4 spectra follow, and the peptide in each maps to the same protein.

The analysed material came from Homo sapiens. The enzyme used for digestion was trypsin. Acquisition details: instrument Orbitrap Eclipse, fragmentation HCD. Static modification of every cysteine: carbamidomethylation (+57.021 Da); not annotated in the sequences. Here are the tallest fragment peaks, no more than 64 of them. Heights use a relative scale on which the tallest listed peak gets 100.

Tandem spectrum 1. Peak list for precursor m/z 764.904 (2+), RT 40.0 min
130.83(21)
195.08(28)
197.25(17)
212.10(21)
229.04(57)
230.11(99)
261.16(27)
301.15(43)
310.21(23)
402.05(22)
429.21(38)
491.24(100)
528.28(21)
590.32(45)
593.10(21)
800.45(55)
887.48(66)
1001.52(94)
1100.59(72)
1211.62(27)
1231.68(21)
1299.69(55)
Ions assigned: 261.16 [y2 +NK], 491.24 [y4 +TE], 590.32 [y5 +V], 800.45 [y7 +PI], 887.48 [y8 +S], 1001.52 [y9 +N], 1100.59 [y10 +V], 1299.69 [y12 +AQ], 230.11 [b2 +TQ], 301.15 [b3 +A], 429.21 [b4 +Q], 528.28 [b5 +V], 1211.62 [y11-NH3], 212.10 [b2-H2O], 310.21 [internal PIV]
Interpretation: TQAQVNSPIVTENK
ID confidence: firm
Competing matches: none in contention

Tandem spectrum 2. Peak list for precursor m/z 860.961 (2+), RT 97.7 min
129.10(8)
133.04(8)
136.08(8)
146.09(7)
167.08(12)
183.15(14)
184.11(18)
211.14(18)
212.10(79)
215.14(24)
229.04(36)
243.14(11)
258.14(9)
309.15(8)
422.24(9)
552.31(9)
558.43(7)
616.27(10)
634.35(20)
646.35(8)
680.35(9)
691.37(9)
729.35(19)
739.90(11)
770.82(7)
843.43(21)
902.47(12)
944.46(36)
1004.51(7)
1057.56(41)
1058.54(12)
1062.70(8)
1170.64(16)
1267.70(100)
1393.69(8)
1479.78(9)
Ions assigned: 552.31 [y4], 680.35 [y5 +Q], 843.43 [y6 +Y], 944.46 [y7 +T], 1057.56 [y8 +L], 1170.64 [y9 +L], 1267.70 [y10 +P], 634.35 [y10²⁺], 691.37 [y11²⁺ +N], 739.90 [y12²⁺ +P], 243.14 [b2 +EL], 129.10 [y1-H2O], 258.14 [y2-H2O], 646.35 [b6-H2O], 215.14 [a2], 183.15 [internal LP-CO], 184.11 [internal PN-CO], 211.14 [internal LP], 212.10 [internal PN], 309.15 [internal PNP], 422.24 [internal LPNP], 136.08 [immonium Y]
Interpretation: ELPNPLLTYQLYEK
ID confidence: firm
Competing matches: none in contention

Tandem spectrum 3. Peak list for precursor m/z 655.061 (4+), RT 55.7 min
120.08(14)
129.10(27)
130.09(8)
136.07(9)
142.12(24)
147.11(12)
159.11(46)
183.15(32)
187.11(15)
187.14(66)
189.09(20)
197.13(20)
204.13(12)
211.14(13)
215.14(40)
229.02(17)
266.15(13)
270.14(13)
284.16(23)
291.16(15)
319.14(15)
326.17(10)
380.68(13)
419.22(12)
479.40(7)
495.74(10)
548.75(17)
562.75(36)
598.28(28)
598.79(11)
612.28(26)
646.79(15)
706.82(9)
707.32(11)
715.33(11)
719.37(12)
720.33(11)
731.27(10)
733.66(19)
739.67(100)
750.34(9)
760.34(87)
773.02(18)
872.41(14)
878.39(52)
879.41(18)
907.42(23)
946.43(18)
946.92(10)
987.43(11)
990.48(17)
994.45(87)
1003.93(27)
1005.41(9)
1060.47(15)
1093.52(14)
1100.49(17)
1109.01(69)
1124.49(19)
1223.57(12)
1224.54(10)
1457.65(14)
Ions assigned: 147.11 [y1 +K], 204.13 [y2 +G], 291.16 [y3 +S], 419.22 [y4 +Q], 760.34 [y7 +PED], 380.68 [y7²⁺], 907.42 [y8 +F], 994.45 [y9 +S], 1093.52 [y10 +V], 946.43 [y17²⁺], 1003.93 [y18²⁺ +D], 1060.47 [y19²⁺ +L], 707.32 [y19³⁺], 1109.01 [y20²⁺ +P], 739.67 [y20³⁺], 215.14 [b2 +IT], 733.66 [b20³⁺], 129.10 [y1-H2O], 130.09 [y1-NH3], 187.11 [y2-NH3], 1100.49 [y20-NH3²⁺], 197.13 [b2-H2O], 284.16 [b3-H2O], 187.14 [a2], 183.15 [internal PL-CO], 189.09 [internal TS], 211.14 [internal PL], 326.17 [internal PLD], 120.08 [immonium F]
Interpretation: ITSVPLDSEKSDDHVSFPEDQSGK
ID confidence: firm
Competing matches: none in contention

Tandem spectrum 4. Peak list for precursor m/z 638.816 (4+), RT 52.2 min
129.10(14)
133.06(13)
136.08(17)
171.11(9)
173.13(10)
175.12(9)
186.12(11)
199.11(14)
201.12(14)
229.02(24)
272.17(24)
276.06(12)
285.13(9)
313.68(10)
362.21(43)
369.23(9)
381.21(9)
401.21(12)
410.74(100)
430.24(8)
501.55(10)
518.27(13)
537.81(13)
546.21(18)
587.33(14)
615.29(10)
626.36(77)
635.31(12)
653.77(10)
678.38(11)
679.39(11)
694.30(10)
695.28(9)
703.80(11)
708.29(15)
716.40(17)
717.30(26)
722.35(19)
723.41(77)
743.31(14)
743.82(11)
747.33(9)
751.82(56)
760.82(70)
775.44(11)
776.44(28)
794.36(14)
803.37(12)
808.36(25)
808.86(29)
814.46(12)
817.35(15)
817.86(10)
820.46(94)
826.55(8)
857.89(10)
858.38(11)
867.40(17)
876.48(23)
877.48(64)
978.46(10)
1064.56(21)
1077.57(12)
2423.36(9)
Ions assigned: 175.12 [y1 +R], 401.21 [y3 +PE], 626.36 [y5 +PK], 313.68 [y5²⁺], 723.41 [y6 +P], 362.21 [y6²⁺], 820.46 [y7 +P], 410.74 [y7²⁺], 276.06 [b2 +DC], 546.21 [b8²⁺], 717.30 [b11²⁺ +LTQ], 760.82 [b12²⁺ +S], 817.35 [b13²⁺ +I], 708.29 [b11-H2O²⁺], 751.82 [b12-H2O²⁺], 808.36 [b13-H2O²⁺], 857.89 [b14-H2O²⁺], 858.38 [b14-NH3²⁺], 173.13 [internal SI-CO], 201.12 [internal SI], 136.08 [immonium Y], 808.86 [b13-H2O²⁺ 13C]
Interpretation: DCYKEEEHLTQSIVPPPKPER
ID confidence: firm
Competing matches: none in contention

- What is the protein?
  Rho GTPase-activating protein 32 (ARHGAP32, A7KAX9).